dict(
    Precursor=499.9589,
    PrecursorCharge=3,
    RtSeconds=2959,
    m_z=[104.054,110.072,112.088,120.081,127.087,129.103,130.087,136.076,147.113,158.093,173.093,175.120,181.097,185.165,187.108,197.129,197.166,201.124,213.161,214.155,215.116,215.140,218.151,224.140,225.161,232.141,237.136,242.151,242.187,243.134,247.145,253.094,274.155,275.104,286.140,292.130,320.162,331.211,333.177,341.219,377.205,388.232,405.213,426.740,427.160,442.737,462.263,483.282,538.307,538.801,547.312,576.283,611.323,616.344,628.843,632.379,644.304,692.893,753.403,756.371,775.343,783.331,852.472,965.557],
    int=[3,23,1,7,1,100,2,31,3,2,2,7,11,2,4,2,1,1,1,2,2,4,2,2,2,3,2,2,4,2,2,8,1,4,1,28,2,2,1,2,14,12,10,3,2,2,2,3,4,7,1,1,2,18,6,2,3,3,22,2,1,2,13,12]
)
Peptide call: IKYQLVHDLGVGR
Confidence: confident
Modifications: none
Chemical formula: C68H112N20O18
Precursor error: +5.7 ppm
Explained intensity: 59%
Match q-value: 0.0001
Observed mass: 1496.855 Da
Residues whose order the peaks leave open: D8-L9
Assignments:
110.072  immonium H
112.088  immonium R-NH3
136.076  immonium Y
158.093  y(1)-NH3
175.120  y(1)
185.165  internal LV-CO
213.161  internal LV
214.155  internal QL-CO
215.116  y(2)-NH3
225.161  b(2)-NH3
232.141  y(2)
237.136  internal VH
242.151  internal QL
242.187  b(2)
253.094  internal HD
286.140  internal DLG
292.130  internal YQ
331.211  y(3)
341.219  internal QLV
377.205  y(7)(2+)
388.232  y(4)
405.213  internal YQL
426.740  y(8)(2+)
462.263  y(12)(3+)
483.282  y(9)(2+)
538.307  y(10)-H2O(2+)
538.801  y(10)-NH3(2+)
547.312  y(10)(2+)
616.344  y(6)
628.843  y(11)(2+)
692.893  y(12)(2+)
753.403  y(7)
852.472  y(8)
965.557  y(9)

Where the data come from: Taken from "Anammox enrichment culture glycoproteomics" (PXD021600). The study's record names Candidatus Kuenenia stuttgartensis and Candidatus Brocadia sapporoensis. Sample conditions: material: enrichment culture biomass. Enzymatic digestion was performed using trypsin. Mass spectrometer: Q Exactive. Fragmentation method: HCD.